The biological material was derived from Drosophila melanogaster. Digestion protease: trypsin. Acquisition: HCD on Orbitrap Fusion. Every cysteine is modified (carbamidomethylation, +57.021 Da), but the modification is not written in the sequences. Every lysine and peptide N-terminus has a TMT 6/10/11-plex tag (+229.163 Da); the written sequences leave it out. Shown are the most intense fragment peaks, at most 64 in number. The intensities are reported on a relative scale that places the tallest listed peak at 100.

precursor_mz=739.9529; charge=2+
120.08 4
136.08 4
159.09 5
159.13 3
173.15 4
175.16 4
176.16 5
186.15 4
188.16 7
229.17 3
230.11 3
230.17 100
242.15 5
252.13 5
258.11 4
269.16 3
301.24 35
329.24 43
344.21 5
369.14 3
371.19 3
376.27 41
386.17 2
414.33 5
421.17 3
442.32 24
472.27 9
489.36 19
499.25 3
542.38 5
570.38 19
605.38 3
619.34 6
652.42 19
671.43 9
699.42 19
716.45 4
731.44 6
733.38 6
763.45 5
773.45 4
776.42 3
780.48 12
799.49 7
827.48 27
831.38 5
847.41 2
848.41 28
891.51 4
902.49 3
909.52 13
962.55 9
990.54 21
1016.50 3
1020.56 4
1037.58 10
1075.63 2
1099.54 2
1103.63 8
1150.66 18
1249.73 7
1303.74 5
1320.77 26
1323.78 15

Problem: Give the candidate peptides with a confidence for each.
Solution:
1. VLQEQYIK (prob. 0.99)

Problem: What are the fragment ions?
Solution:
whole tag 230.17
b1 329.24
y1 376.27
a1 301.24
b5 827.48
b2 442.32
b6 990.54
y3 652.42
b4 699.42
b3 570.38
y2 489.36
y7 1150.66
y5 909.52
y4 780.48
y6 1037.58
a4 671.43
a6 962.55
b7 1103.63
a5 799.49
precursor-NH3^2+ 731.44
a2 414.33
y4-NH3 763.45
a3 542.38
LQ internal 242.15
imm(Y) 136.08
y6-NH3 1020.56
QE internal 258.11
y5-H2O 891.51
QE-CO internal 230.11
LQEQ internal 499.25
EQY internal 421.17
LQE internal 371.19
QEQ internal 386.17
a7 1075.63

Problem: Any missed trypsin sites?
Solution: There are none.

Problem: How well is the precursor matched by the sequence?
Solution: m/z calculated: 739.9528. Resulting error: +0.2 ppm.